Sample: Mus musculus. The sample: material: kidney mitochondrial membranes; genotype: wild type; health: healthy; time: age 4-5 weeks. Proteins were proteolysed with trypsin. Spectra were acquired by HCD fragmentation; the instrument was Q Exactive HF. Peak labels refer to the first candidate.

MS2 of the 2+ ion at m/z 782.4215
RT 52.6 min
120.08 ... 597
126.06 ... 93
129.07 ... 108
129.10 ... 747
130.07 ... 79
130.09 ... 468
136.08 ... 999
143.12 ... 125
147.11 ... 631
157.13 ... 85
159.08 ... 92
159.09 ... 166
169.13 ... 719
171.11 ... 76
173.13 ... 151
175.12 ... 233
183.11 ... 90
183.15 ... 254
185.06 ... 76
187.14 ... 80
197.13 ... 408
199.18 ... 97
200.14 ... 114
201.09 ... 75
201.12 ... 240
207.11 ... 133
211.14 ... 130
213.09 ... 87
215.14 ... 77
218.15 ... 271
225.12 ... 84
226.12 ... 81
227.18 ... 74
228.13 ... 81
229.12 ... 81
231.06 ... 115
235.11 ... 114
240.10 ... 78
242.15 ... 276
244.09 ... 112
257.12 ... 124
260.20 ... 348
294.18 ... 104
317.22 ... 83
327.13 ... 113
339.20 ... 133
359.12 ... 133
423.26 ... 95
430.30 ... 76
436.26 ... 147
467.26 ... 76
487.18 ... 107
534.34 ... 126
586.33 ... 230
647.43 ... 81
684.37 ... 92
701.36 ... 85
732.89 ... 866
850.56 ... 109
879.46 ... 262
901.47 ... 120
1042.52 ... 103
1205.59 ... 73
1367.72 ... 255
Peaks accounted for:
- 147.11: y1 +K
- 260.20: y2 +L
- 423.26: y3 +Y
- 586.33: y4 +Y
- 701.36: y5 +D
- 901.47: y7 +SL
- 1367.72: y11
- 684.37: y11(2+)
- 732.89: y12(2+) +P
- 197.13: b2 +VP
- 294.18: b3 +P
- 129.10: y1-H2O
- 130.09: y1-NH3
- 169.13: a2
- 173.13: int. SL-CO
- 183.11: int. SL-H2O
- 183.15: int. PL-CO
- 201.12: int. SL
- 211.14: int. PL
- 229.12: int. LD
- 242.15: int. LQ
- 257.12: int. QQ
- 327.13: int. YY
- 339.20: int. PLQ
- 436.26: int. PPLQ
- 467.26: int. PLQQ
- 136.08: imm. Y
Interpretation: VPPLQQSLDYYLK [very high]
Theoretical neutral mass: 1562.8344 Da
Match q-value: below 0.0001
Organism: Mus musculus
Measured neutral mass: 1562.828 Da
Cleavage: one end was not made by the enzyme